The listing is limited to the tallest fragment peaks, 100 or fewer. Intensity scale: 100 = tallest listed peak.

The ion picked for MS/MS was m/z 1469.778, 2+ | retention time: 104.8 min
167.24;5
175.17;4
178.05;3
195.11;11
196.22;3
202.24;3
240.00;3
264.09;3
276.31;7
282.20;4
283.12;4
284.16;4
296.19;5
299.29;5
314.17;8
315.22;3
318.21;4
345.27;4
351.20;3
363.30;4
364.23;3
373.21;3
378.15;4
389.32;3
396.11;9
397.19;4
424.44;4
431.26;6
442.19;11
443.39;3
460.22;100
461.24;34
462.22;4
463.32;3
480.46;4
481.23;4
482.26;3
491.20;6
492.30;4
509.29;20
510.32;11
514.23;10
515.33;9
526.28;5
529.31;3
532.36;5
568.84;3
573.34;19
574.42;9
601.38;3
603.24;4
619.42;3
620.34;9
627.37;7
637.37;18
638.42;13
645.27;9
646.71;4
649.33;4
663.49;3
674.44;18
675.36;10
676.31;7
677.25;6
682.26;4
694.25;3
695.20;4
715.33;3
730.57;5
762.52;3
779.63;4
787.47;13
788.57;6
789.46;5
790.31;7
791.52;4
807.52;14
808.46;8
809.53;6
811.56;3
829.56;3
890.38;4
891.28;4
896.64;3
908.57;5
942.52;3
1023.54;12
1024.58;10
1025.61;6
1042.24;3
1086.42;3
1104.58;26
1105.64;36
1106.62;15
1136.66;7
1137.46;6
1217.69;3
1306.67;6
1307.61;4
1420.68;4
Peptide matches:
1. GHSNIQGLTDLGLLSQSLPGYLTLPSEK - 80%
2. GHSNIQGLTDLGLLSTNLPGYLTLPSEK - 20%
Peak identities, assuming the first:
m/z 276.31: y2
m/z 363.30: y3
m/z 460.22: y4
m/z 573.34: y5
m/z 674.44: y6
m/z 787.47: y7
m/z 1104.58: y10
m/z 1217.69: y11
m/z 195.11: b2
m/z 282.20: b3
m/z 396.11: b4
m/z 509.29: b5
m/z 637.37: b6
m/z 807.52: b8
m/z 908.57: b9
m/z 1023.54: b10
m/z 1136.66: b11
m/z 1306.67: b13
m/z 345.27: y3-H2O
m/z 442.19: y4-H2O
m/z 264.09: b3-H2O
m/z 378.15: b4-H2O
m/z 491.20: b5-H2O
m/z 619.42: b6-H2O
m/z 620.34: b6-NH3
m/z 790.31: b8-NH3
m/z 890.38: b9-H2O
m/z 461.24: y4 iso1
m/z 574.42: y5 iso1
m/z 675.36: y6 iso1
m/z 788.57: y7 iso1
m/z 808.46: b8 iso1
m/z 1024.58: b10 iso1
m/z 1137.46: b11 iso1
m/z 1307.61: b13 iso1

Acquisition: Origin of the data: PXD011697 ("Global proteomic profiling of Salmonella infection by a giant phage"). Sample conditions: organism: Salmonella enterica serovar Typhimurium; material: cells; medium: M9CA medium with glucose. Digestion protease: trypsin. Analysis was carried out on Orbitrap Fusion Lumos. MS2 resolution: low (0.5 m/z tolerance).